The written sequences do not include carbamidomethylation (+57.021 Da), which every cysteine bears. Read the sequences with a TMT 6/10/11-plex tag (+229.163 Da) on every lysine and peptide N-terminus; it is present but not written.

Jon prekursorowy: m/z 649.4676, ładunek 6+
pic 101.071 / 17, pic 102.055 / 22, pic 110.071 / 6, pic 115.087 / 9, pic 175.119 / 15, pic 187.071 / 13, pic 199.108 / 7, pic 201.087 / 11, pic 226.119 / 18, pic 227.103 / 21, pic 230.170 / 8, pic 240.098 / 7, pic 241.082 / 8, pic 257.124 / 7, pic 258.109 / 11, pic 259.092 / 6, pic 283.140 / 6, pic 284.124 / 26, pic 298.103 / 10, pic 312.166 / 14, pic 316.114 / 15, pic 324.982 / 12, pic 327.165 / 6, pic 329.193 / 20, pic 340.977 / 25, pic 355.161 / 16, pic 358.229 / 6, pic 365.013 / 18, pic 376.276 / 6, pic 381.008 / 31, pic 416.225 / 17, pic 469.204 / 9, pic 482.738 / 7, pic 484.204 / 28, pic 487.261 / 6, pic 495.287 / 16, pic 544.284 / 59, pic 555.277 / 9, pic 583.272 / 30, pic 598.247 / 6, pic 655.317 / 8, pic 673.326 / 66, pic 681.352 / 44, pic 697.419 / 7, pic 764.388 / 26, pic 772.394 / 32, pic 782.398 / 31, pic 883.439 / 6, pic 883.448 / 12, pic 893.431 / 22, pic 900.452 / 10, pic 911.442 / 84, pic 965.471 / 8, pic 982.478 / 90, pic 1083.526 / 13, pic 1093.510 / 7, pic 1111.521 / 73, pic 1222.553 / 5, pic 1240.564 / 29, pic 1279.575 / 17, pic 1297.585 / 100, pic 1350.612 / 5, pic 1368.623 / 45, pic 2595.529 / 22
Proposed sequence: GAHGETEAEEGAPEGAEVPQGGEETSGAQQVEGASPGR
Match confidence: 0.90
Alternative assignments: none in contention
Modifications: only the fixed ones; Formula: C155[13C]4H248N47[15N]O66; Precursor error: -0.3 ppm; Backbone bonds with an ion: 18 of 37; From protein: Chloride intracellular channel protein 6 (CLIC6, Q96NY7); Position in protein: 78-115; Organism: Homo sapiens; Order not shown by the fragments: G1-A2, G4-E5, P13-Q29, P36-G37
Identified fragments:
pic 101.071 / 17 (imm(Q)), pic 102.055 / 22 (imm(E)), pic 110.071 / 6 (imm(H)), pic 115.087 / 9 (?), pic 175.119 / 15 (y1), pic 187.071 / 13 (internal GE), pic 199.108 / 7 (internal PE-CO), pic 201.087 / 11 (internal EA), pic 226.119 / 18 (internal PQ), pic 227.103 / 21 (internal PE), pic 230.170 / 8 (cleaved tag), pic 240.098 / 7 (internal EGA-H2O), pic 241.082 / 8 (internal EE-H2O), pic 257.124 / 7 (internal QQ), pic 258.109 / 11 (internal EGA), pic 259.092 / 6 (internal EE), pic 283.140 / 6 (internal PQG), pic 284.124 / 26 (internal PEG), pic 298.103 / 10 (internal EEG-H2O), pic 312.166 / 14 (y3-NH3), pic 316.114 / 15 (internal EEG), pic 324.982 / 12 (?), pic 327.165 / 6 (?), pic 329.193 / 20 (y3), pic 340.977 / 25 (?), pic 355.161 / 16 (internal EGAP), pic 358.229 / 6 (b2), pic 365.013 / 18 (?), pic 376.276 / 6 (?), pic 381.008 / 31 (?), pic 416.225 / 17 (y4), pic 469.204 / 9 (internal PQGGE), pic 482.738 / 7 (b8-H2O++), pic 484.204 / 28 (internal PEGAE), pic 487.261 / 6 (y5), pic 495.287 / 16 (b3), pic 544.284 / 59 (y6), pic 555.277 / 9 (?), pic 583.272 / 30 (internal PEGAEV), pic 598.247 / 6 (internal PQGGEE), pic 655.317 / 8 (y7-H2O), pic 673.326 / 66 (y7), pic 681.352 / 44 (b5), pic 697.419 / 7 (?), pic 764.388 / 26 (b6-H2O), pic 772.394 / 32 (y8), pic 782.398 / 31 (b6), pic 883.439 / 6 (?), pic 883.448 / 12 (a7), pic 893.431 / 22 (b7-H2O), pic 900.452 / 10 (y9), pic 911.442 / 84 (b7), pic 965.471 / 8 (?), pic 982.478 / 90 (b8), pic 1083.526 / 13 (a9), pic 1093.510 / 7 (b9-H2O), pic 1111.521 / 73 (b9), pic 1222.553 / 5 (b10-H2O), pic 1240.564 / 29 (b10), pic 1279.575 / 17 (b11-H2O), pic 1297.585 / 100 (b11), pic 1350.612 / 5 (b12-H2O), pic 1368.623 / 45 (b12), pic 2595.529 / 22 (?)

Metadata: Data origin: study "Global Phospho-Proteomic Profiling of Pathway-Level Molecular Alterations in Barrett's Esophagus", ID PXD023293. Derived from Homo sapiens. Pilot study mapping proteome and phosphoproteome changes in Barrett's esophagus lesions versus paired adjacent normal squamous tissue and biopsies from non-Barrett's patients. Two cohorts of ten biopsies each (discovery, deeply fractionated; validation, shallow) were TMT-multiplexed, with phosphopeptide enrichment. Recorded for this sample: material: esophageal biopsy; multiplexed: Barrett's esophagus, paired adjacent normal and non-Barrett's control biopsies. Proteolysis was carried out with trypsin. Mass spectrometer: Q Exactive HF-X. Fragments with a clear isotope pattern were recalculated as singly charged ions.